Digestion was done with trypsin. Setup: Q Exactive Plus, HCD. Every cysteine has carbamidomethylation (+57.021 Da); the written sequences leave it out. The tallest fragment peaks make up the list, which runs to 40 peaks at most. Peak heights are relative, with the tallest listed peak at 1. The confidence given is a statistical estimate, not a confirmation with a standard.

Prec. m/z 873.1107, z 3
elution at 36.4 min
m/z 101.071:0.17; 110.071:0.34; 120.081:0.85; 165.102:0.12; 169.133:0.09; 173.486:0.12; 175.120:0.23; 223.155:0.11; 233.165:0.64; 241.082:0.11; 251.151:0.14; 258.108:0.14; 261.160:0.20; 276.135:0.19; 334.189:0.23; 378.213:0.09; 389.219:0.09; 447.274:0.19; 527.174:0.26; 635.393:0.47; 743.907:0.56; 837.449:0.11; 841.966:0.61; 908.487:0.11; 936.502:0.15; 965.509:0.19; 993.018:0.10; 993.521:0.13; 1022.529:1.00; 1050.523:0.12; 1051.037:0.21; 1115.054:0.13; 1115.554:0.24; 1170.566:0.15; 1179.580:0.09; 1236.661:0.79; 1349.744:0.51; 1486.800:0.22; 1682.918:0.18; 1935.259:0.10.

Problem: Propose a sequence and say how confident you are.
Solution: LFQEDNGMPVHLK[+86.0368]GGASDALLYR (0.90)

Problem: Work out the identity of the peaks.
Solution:
175.120,y1+
635.393,y5+
837.449,y7+
908.487,y8+
965.509,y9+
1022.529,y10+
1236.661,y11+
1349.744,y12+
1486.800,y13+
743.907,y13++
1682.918,y15+
841.966,y15++
993.018,y18++
1050.523,y19++
1115.054,y20++
261.160,b2+
389.219,b3+
1170.566,y21-NH3++
233.165,a2+
223.155,int(HL-CO)
251.151,int(HL)
258.108,int(QE)
276.135,int(FQ)
334.189,int(PVH)
447.274,int(PVHL)
101.071,Imm-Q
110.071,Imm-H
120.081,Imm-F
993.521,y18++ isotope
1115.554,y20++ isotope

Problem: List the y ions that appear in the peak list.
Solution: y1, y5, y7, y8, y9, y10, y11, y12, y13, y15, y18, y19 and y20.

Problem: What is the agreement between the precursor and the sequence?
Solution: The error is +3.7 ppm, given a calculated m/z of 873.1075.